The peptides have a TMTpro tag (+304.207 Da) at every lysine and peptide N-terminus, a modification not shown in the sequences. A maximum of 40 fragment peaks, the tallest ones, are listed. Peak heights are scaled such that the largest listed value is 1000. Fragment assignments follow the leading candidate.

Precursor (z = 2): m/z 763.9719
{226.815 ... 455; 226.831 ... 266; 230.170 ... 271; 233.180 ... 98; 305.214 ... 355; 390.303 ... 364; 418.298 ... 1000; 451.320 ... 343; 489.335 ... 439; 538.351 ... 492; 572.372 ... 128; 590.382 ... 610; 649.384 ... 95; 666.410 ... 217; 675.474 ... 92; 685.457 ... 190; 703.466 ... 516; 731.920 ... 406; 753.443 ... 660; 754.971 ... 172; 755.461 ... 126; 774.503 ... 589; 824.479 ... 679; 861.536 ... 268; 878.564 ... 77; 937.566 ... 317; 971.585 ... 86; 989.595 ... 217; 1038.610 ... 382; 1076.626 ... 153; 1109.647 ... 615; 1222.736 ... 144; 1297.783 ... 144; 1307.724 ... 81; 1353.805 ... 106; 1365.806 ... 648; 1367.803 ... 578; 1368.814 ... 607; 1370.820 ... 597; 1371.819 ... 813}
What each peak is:
| m/z | ion |
|---|---|
| 451.320 | y1+ |
| 538.351 | y2+ |
| 666.410 | y3+ |
| 753.443 | y4+ |
| 824.479 | y5+ |
| 937.566 | y6+ |
| 1038.610 | y7+ |
| 1109.647 | y8+ |
| 418.298 | b1+ |
| 489.335 | b2+ |
| 590.382 | b3+ |
| 703.466 | b4+ |
| 774.503 | b5+ |
| 861.536 | b6+ |
| 989.595 | b7+ |
| 1076.626 | b8+ |
| 649.384 | y3-NH3+ |
| 572.372 | b3-H2O+ |
| 685.457 | b4-H2O+ |
| 971.585 | b7-H2O+ |
| 390.303 | a1+ |
| 675.474 | a4+ |
| 754.971 | precursor-H2O++ |
| 755.461 | precursor-NH3++ |
| 305.214 | whole tag |
Proposed peptides:
1. IATIASQSK, probability 99%
Matched intensity: 63% | Protein's organism: Bdellovibrio bacteriovorus | Residues whose order the peaks leave open: none

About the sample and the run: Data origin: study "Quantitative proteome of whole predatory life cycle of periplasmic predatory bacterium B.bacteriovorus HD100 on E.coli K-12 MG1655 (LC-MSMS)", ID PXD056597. Sample from Bdellovibrio bacteriovorus HD100. Sample conditions: strain: HD100 and K-12 MG1655; material: cell pellet; genotype: wild type; medium: Ca/HEPES buffer. Enzymatic digestion was performed using trypsin. These spectra were measured on Orbitrap Fusion Lumos.